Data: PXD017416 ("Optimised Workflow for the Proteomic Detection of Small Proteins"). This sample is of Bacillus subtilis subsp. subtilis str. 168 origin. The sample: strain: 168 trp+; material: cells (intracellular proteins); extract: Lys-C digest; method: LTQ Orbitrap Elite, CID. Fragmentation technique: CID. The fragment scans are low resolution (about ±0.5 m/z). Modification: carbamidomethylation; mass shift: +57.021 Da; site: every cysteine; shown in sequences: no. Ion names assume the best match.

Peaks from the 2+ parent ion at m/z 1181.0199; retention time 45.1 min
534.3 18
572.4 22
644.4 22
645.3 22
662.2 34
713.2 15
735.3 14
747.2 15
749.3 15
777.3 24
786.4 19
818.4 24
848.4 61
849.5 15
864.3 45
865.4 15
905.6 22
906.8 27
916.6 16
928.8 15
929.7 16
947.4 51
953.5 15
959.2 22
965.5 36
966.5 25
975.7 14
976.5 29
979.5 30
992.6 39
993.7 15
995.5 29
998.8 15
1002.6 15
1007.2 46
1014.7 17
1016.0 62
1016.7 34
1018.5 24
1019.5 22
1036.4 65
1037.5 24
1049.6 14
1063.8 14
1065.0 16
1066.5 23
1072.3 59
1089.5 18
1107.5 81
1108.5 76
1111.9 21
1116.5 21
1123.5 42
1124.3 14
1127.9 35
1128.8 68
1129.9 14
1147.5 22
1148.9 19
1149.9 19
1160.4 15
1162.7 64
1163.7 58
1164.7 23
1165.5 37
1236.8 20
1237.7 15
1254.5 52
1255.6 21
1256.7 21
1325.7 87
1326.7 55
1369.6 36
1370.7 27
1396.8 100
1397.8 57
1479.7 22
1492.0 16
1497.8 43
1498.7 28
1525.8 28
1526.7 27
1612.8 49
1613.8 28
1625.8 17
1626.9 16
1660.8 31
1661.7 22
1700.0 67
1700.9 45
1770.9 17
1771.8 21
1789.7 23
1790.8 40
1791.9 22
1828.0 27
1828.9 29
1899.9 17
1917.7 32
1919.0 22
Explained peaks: 572.4: y5; 864.3: y7 +YE; 992.6: y8 +Q; 1107.5: y9 +D; 1325.7: y11 +FA; 1396.8: y12 +A; 1525.8: y13 +E; 1612.8: y14 +S; 1700.0: y15 +S; 1770.9: y16 +A; 1828.0: y17 +G; 1072.3: y19++ +WE; 534.3: b4; 662.2: b6 +GA; 749.3: b7 +S; 965.5: b9 +SE; 1036.4: b10 +A; 1254.5: b12 +FA; 1369.6: b13 +D; 1497.8: b14 +Q; 1660.8: b15 +Y; 1789.7: b16 +E; 1917.7: b17 +Q; 644.4: b6-H2O; 818.4: b8-H2O; 947.4: b9-H2O; 1018.5: b10-H2O; 1165.5: b11-H2O; 1479.7: b14-H2O; 1771.8: b16-H2O; 1899.9: b17-H2O; 1128.8: b20++ or y20-H2O++; 865.4: y7 iso1; 966.5: b9 iso1; 993.7: y8 iso1; 1037.5: b10 iso1; 1255.6: b12 iso1; 1326.7: y11 iso1; 1370.7: b13 iso1; 1397.8: y12 iso1; 1498.7: b14 iso1; 1526.7: y13 iso1; 1613.8: y14 iso1; 1661.7: b15 iso1; 1700.9: y15 iso1; 1828.9: y17 iso1
Peptide: SMWEGASSEAFADQYEQLKPS, high
Modifications: none
Monoisotopic mass: 2360.0267 Da
Share of listed intensity explained: 56%
Bonds covered: 14 of 20
Organism: Bacillus subtilis
Observed mass: 2360.025 Da
Order not shown by the fragments: S1-M2, W3-E4, F11-A12, L18-S21